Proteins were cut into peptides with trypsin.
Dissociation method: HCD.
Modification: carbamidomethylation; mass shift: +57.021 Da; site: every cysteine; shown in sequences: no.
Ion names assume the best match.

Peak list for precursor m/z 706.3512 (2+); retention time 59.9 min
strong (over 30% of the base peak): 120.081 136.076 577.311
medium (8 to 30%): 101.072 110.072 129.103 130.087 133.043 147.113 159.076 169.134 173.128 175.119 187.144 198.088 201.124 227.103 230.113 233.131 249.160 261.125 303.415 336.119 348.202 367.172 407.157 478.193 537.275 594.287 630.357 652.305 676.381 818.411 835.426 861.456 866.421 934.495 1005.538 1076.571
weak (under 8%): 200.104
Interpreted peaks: 147.113 is y1 +K, 537.275 is y4 +FQD, 594.287 is y5 +G, 835.426 is y7 +QL, 934.495 is y8 +V, 1005.538 is y9 +A, 1076.571 is y10 +A, 336.119 is b3 +DGY, 407.157 is b4 +A, 478.193 is b5 +A, 818.411 is b8 +VQL, 129.103 is y1-H2O, 130.087 is y1-NH3, 101.072 is imm Q, 120.081 is imm F, 136.076 is imm Y
Candidate: DGYAAVQLGFQDK (prob. 99%)
Formula: C63H94N16O21; Precursor mass error: +7.0 ppm; Matched intensity: 50%; Bonds covered: 7 of 12